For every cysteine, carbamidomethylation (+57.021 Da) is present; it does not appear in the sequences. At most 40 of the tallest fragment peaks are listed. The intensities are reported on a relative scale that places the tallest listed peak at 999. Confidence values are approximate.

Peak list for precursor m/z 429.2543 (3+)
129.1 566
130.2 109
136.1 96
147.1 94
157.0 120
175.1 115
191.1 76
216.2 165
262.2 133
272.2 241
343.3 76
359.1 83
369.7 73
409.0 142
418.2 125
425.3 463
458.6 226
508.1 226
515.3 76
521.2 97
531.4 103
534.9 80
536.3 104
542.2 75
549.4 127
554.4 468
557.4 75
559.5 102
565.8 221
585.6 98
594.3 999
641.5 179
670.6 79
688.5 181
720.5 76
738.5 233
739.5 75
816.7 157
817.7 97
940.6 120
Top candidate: VGDVVKEGQKVK
Posterior probability: 0.99
Formula: C56H100N16O18
Calculated monoisotopic mass: 1284.7402 Da
Precursor mass error: +0.7 ppm
From protein: Polyribonucleotide nucleotidyltransferase (pnp, A9W8P8)
Residues: 663-674
Neutral mass: 1284.741 Da
Fragment matches:
129.1	a2 or y1-H2O
147.1	y1
157.0	b2
272.2	b3
343.3	a4
409.0	y7++
458.6	y8++
508.1	y9++
521.2	b10++
559.5	y5
565.8	y10++
594.3	y11++
670.6	y6-H2O
688.5	y6
816.7	y7
817.7	y7 isotope

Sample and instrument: Sampled organism(s): Methylorubrum extorquens PA1. Experimental condition: strain: PA1; material: bacterial cells. The digest was prepared with trypsin. These are HCD spectra acquired on Orbitrap Fusion. Fragment masses are of low resolution, good to about 0.5 m/z.